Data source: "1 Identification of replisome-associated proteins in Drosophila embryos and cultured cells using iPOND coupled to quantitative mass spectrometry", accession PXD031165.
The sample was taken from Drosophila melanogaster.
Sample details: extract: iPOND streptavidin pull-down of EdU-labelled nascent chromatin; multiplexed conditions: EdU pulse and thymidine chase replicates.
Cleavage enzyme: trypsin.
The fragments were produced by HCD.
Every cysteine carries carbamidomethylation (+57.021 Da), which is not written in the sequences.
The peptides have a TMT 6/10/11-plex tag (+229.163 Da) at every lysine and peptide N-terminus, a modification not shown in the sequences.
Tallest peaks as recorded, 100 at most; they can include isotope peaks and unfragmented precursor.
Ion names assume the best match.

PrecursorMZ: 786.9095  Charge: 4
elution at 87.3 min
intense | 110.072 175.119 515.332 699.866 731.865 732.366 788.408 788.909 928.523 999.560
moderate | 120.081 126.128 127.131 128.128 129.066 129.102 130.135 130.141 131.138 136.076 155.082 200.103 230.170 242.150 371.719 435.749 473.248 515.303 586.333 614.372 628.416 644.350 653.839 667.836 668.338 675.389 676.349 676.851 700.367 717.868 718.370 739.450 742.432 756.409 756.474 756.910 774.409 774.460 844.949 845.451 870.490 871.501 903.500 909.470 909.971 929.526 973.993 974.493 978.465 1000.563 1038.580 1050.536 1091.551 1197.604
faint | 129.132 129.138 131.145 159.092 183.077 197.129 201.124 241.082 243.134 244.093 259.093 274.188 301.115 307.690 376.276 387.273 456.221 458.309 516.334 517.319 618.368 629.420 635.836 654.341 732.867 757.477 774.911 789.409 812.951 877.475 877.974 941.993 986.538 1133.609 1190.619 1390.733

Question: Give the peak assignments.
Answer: immonium H 110.072, immonium F 120.081, reporter 126.128, reporter 127.131, reporter 128.128, internal AG 129.066, reporter 129.132, reporter 129.138, reporter 130.135, reporter 130.141, reporter 131.138, reporter 131.145, y1 175.119, internal AQ 200.103, internal TV 201.124, intact tag 230.170, internal EE-H2O 241.082, internal QI 242.150, internal LE 243.134, internal DQ 244.093, internal EE 259.093, y2 274.188, internal GDQ 301.115, y3 387.273, y4 458.309, y5 515.332, y5 13C 516.334, b3 517.319, b4 618.368, y6 628.416, y6 13C 629.420, b10++ 667.836, b10++ 13C 668.338, b5 675.389, b11++ 731.865, b11++ 13C 732.366, b11++ 13C2 732.867, y7-NH3 739.450, y7 756.474, y7 13C 757.477, b6 774.460, b13++ 844.949, b13++ 13C 845.451, y8 871.501, b7 903.500, b14++ 909.470, b14++ 13C 909.971, y9 928.523, y9 13C 929.526, b15++ 973.993, b15++ 13C 974.493, b8-CH4SO 986.538, y10 999.560, y10 13C 1000.563, b8 1050.536, b9-CH4SO 1133.609, b9 1197.604

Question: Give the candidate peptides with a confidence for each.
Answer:
  STVTGVEM[Oxidation]FHQILEEAQAGDQLGALVR	0.99